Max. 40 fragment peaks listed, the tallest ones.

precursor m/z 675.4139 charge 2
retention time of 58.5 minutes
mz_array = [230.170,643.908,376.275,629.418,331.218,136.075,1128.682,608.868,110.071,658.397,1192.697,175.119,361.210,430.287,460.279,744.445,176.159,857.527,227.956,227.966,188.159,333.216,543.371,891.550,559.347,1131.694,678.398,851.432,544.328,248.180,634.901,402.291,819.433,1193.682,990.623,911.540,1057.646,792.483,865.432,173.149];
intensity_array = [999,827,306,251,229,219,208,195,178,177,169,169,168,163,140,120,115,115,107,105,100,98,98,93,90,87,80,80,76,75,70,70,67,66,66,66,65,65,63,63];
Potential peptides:
1) [+229.1629]-MVVLTSNK[+229.1629] (confidence 0.90)
Mods: a TMT 6/10/11-plex tag on the N-terminus and a TMT 6/10/11-plex tag on K8
Chemical formula: C54[13C]8H110N12[15N]2O16S
Monoisotopic mass: 1348.8154 Da
Matched intensity: 29%
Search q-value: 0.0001
Fragment ions: 376.275 (y1), 678.398 (y4), 361.210 (b1), 460.279 (b2), 559.347 (b3), 333.216 (a1), 230.170 (intact tag)

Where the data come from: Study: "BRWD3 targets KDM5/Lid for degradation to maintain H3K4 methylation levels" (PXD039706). The sample was sourced from Drosophila melanogaster. Sample conditions: material: embryos; time: 18-24 h after egg laying; extract: anti-HA immunoprecipitation; mixed conditions: BRWD3-HA IP and Oregon-R control IP, 3 replicates each. Protease: trypsin. The measurements used Orbitrap Fusion as the mass spectrometer and HCD for fragmentation.